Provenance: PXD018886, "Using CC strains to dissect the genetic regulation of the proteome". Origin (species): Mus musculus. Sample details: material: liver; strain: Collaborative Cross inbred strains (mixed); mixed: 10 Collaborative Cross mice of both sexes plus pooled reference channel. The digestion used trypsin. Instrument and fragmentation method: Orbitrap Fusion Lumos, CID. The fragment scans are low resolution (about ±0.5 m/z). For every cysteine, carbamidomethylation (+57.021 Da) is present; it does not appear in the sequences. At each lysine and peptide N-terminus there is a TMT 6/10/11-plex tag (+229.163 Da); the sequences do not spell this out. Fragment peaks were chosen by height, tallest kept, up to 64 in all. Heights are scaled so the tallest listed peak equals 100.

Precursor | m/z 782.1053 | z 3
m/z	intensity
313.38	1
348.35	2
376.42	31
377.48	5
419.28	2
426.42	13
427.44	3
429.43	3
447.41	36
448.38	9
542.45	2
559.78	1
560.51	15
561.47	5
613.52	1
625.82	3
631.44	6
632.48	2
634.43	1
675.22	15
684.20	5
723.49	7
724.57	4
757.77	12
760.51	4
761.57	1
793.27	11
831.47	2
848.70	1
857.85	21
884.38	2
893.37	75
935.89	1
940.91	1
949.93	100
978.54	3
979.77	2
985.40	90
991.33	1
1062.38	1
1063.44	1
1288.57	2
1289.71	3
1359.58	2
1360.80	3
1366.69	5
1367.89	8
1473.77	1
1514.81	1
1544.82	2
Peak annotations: y1 +K 376.42, y2 +A 447.41, y3 +I 560.51, y4 +A 631.44, y5 +E 760.51, y7 +FA 978.54, b2 +PV 426.42, b5 +PSL 723.49, b11 1366.69, b11++ 684.20, b12++ +F 757.77, b13++ +A 793.27, b14++ +E 857.85, b15++ +A 893.37, b16++ +I 949.93, b17++ +A 985.40, y2-H2O 429.43, y3-H2O 542.45, b11-H2O++ 675.22, y1 isotope 377.48, b2 isotope 427.44, y2 isotope 448.38, y3 isotope 561.47, y4 isotope 632.48, b5 isotope 724.57, y5 isotope 761.57
Hits:
* PVPSLPNMDSVFAEAIAK | 99%
Modified residues: only the fixed ones
Precursor mass error: +1.1 ppm
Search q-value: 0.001
Protein match: Peroxisomal bifunctional enzyme (Ehhadh, Q9DBM2)
Position in protein: 200-217
Protein's organism: Mus musculus
Stretches of unproven order: P1-V2, P3-L5, P6-V11